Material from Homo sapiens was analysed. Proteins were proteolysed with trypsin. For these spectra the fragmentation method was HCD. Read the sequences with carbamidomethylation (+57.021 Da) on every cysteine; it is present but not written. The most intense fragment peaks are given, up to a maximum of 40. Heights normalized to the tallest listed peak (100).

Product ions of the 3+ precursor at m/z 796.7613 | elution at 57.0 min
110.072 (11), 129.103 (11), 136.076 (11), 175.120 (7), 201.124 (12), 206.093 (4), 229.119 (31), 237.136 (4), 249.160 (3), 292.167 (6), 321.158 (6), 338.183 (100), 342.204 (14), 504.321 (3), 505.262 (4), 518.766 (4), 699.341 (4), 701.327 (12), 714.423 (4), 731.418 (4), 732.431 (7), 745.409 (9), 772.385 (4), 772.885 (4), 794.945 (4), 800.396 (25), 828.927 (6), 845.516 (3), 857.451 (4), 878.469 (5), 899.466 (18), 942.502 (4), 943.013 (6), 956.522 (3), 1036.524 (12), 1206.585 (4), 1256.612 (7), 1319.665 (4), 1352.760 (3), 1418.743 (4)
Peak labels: y2 (338.183); b2 (229.119); y6 (800.396); y7 (899.466); b3 (342.204); y8 (1036.524); y5 (701.327); a2 (201.124); Imm-H (110.072); Imm-Y (136.076); b13++ (745.409); y10 (1256.612); y1 (175.120); b6 (732.431); y14++ (828.927); int YK (292.167); y2-NH3 (321.158); y13++ iso1 (772.885); y16++ (942.502); y13++ (772.385); b4 (505.262); b6-H2O (714.423); b14++ (794.945); int HV (237.136); y8++ (518.766); b7 (845.516); b12 (1352.760); int LYKV (504.321)
Top hit: VELYKVLSSLGYHVVTFDYR (high)
Calculated mass: 2387.2525 Da
Precursor error: +4.0 ppm
From protein: Lysophosphatidylserine lipase ABHD12 (ABHD12, Q8N2K0)
Precursor neutral mass: 2387.262 Da